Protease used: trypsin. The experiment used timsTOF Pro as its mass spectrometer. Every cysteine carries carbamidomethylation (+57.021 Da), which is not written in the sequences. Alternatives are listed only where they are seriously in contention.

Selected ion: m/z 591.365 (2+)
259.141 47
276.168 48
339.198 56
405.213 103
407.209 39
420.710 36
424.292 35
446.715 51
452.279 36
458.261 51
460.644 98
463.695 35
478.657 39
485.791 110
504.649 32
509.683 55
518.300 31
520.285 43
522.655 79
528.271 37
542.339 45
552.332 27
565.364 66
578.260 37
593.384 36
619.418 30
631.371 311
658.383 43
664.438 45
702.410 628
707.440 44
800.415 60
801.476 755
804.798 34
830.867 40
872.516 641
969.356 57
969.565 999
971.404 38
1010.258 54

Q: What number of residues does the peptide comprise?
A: It has 11 residues.

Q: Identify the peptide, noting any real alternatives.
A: VLPAVAILETR (confident, 99%)

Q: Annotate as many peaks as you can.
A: y2 276.17, y3 405.21, y4 518.30, y5 631.37, y6 702.41, y7 801.48, y8 872.52, y9 969.57, b7 664.44, y2-17 259.14, int(PAVAIL) 565.36

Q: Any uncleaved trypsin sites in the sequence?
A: No, none.

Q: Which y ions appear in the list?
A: y2, y3, y4, y5, y6, y7, y8 and y9.

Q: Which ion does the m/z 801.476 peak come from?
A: The peak at m/z 801.476 is y7: the last 7 residues (VAILETR), charge 1+.